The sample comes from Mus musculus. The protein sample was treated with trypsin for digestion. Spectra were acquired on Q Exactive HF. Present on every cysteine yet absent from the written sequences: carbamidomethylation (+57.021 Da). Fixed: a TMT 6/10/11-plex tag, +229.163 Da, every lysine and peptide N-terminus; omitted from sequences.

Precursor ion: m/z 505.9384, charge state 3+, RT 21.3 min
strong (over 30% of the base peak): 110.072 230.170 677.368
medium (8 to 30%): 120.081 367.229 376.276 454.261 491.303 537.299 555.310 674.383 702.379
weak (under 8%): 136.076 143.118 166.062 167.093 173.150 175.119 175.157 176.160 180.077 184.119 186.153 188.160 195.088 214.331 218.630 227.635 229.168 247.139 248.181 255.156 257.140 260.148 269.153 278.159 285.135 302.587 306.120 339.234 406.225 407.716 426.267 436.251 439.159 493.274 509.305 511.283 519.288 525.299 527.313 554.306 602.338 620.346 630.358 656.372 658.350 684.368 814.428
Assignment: HSTFHGEDK [99%]
Modified residues: only the fixed ones
Precursor mass error: +3.3 ppm
Intensity explained: 87%
From protein: Stromal interaction molecule 1 (Stim1, P70302)
Residues: 105-113
Species: Mus musculus
Order taken from the database: none
Peak annotations:
110.07,imm H
120.08,imm F
167.09,int(HG-28)
184.12,b1^2+
195.09,int(HG)
218.63,b2-18^2+
227.64,b2^2+
230.17,tag ion
257.14,int(FH-28)
269.15,b3-18^2+
278.16,b3^2+
285.14,int(FH)
339.23,a1
367.23,b1
376.28,y1
407.72,y5^2+
426.27,a2
436.25,b2-18
439.16,int(HGED)
454.26,b2
491.30,y2
527.31,a3
537.30,b3-18
555.31,b3
602.34,y3-18
620.35,y3
674.38,a4
677.37,y4
684.37,b4-18
702.38,b4
814.43,y5